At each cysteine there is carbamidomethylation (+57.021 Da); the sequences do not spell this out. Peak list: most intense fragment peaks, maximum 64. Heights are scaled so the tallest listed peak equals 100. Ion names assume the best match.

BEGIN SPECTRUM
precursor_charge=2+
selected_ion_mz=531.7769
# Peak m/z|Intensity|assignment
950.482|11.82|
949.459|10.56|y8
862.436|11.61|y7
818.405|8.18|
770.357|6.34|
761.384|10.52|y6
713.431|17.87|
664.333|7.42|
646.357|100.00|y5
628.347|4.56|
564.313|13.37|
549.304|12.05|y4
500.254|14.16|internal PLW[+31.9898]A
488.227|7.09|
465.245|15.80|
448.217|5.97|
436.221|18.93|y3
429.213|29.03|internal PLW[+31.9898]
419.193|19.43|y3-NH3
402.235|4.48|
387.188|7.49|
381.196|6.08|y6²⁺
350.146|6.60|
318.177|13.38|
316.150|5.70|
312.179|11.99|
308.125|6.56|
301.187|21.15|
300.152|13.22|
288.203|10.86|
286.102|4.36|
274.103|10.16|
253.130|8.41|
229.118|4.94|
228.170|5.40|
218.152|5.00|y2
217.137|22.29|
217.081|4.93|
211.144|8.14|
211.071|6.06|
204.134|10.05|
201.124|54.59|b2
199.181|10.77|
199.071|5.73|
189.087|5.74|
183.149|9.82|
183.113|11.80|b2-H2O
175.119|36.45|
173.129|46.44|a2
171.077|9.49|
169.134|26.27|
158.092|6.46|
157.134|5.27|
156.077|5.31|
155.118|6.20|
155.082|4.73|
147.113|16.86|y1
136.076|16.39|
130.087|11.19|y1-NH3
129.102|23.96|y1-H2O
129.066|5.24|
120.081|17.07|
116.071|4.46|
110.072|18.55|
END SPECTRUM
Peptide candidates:
#1 ISTDPLW[+31.9898]AK (0.90)
Theoretical neutral mass: 1061.5393 Da; Precursor mass error: -0.1 ppm; Matched intensity: 46%; Bonds covered: 8 of 8; Residues whose order the peaks leave open: none

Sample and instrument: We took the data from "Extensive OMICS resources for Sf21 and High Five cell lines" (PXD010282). Species in the dataset: Spodoptera frugiperda and Trichoplusia ni. Recorded for this sample: strain: Sf21; material: cells; extract: tryptic peptides, high pH reversed-phase prefractionated; method: MaxQuant Andromeda peak list, HCD FTMS. The sample was digested using trypsin. These are deconvoluted peaks, so an ion of higher charge, the precursor included, can appear at its 1+ m/z.